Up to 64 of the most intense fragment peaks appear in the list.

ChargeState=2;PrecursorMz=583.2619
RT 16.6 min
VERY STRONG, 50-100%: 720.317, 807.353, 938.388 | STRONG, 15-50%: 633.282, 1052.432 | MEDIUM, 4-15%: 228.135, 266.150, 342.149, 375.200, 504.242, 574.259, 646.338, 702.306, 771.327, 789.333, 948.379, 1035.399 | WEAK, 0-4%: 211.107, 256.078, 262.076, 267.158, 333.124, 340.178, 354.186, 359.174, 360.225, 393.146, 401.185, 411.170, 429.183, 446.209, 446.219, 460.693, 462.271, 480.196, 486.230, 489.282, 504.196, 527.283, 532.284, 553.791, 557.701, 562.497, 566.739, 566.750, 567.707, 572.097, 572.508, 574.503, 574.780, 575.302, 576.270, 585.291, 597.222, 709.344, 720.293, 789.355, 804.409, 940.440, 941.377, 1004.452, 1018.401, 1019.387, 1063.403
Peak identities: {"375.200": "y3", "504.242": "y4", "633.282": "y5", "720.317": "y6", "807.353": "y7", "938.388": "y8", "1052.432": "y9", "228.135": "b2", "359.174": "b3", "446.209": "b4", "486.230": "y4-H2O", "702.306": "y6-H2O", "789.333": "y7-H2O", "460.693": "y8-H2O^2+", "1035.399": "y9-NH3", "211.107": "b2-NH3", "342.149": "b3-NH3", "429.183": "b4-NH3", "574.259": "parent-H2O^2+", "333.124": "internal NMS"}
Call: LNMSSEEAER
ID confidence: very high
Explained intensity: 75%
Cleavages seen: 7 of 9
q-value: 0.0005
Stretches of unproven order: A8-R10

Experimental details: The sample material stems from Adineta vaga. Digestion enzyme: trypsin. Measured on timsTOF Pro.